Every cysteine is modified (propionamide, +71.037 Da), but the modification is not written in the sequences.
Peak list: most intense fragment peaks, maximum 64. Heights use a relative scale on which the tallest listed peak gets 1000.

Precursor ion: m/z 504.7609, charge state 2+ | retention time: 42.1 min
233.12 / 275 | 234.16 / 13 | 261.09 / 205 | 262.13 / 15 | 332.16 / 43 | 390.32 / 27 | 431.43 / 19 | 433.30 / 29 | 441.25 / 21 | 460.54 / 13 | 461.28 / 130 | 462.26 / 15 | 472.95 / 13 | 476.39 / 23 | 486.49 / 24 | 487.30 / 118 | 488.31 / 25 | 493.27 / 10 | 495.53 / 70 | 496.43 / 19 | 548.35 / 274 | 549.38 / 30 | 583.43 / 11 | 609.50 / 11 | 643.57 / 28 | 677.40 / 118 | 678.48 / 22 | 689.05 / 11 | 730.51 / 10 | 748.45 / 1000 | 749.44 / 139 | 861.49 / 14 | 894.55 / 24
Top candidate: FIAEPFER
Probability: 99%
Mods: none | Formula: C48H69N11O13 | Theoretical neutral mass: 1007.5076 Da | Precursor error: -0.4 ppm | Share of listed intensity explained: 80% | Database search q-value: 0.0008
Fragment matches: a2 (233.12), b2 (261.09), b3 (332.16), b4 (461.28), b4 isotope (462.26), y4 (548.35), y4 isotope (549.38), y5 (677.40), y5 isotope (678.48), y6 (748.45), y6 isotope (749.44)

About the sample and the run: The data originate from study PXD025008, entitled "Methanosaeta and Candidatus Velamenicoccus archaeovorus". Sample conditions: run type: fraction series; organism: Methanosaeta and Candidatus Velamenicoccus archaeovorus (enrichment culture); material: cells; medium: methanogenic medium with limonene as carbon source; extract: 10 000 S pellet (10kS cells); fraction: gel slice 04. For digestion, trypsin was used. Instrument: LTQ Orbitrap Velos (fragmentation by CID). Fragments were measured at unit resolution, so match them within 0.5 m/z.